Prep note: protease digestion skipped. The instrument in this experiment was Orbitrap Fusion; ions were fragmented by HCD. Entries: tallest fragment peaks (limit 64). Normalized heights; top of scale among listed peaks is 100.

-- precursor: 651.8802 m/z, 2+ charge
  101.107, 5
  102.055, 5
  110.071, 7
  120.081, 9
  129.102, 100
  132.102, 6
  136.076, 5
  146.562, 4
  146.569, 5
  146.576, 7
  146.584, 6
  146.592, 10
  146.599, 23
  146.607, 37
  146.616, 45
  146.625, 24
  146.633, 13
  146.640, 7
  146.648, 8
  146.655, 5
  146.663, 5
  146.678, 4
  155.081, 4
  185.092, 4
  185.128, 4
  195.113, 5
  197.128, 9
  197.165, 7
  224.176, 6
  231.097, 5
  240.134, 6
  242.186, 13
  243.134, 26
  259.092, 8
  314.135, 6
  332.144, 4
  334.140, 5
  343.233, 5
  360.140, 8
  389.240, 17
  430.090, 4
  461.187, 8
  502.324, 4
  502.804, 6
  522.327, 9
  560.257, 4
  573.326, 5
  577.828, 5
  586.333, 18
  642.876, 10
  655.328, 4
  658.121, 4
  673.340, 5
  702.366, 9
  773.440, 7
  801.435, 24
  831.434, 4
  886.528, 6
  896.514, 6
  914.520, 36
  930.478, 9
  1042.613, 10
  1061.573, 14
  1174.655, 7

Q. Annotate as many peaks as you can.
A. 132.102 [y1 +L], 389.240 [y3 +KE], 502.324 [y4 +I], 1061.573 [y9], 1174.655 [y10 +L], 242.186 [b2 +KL], 343.233 [b3 +T], 573.326 [b5 +TE], 702.366 [b6 +E], 801.435 [b7 +V], 914.520 [b8 +I], 1042.613 [b9 +K], 586.333 [b10 2+ +E], 243.134 [y2-H2O], 224.176 [b2-H2O], 896.514 [b8-H2O], 101.107 [a1], 773.440 [a7], 886.528 [a8], 642.876 [precursor-H2O 2+], 314.135 [int. TTE-H2O], 332.144 [int. TTE], 360.140 [int. TEE], 461.187 [int. TTEE], 102.055 [imm. E]

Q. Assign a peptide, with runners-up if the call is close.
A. KLTTEEVIKEL
How sure: secure

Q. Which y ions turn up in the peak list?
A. y1, y3, y4, y9 and y10.

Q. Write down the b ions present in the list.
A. b2, b3, b5, b6, b7, b8, b9 and b10.

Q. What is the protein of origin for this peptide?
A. Protein phosphatase 1G (PPM1G, O15355), residues 104 to 114.

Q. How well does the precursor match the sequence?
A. The calculated m/z equals 651.8794; accordingly, the error equals +1.2 ppm.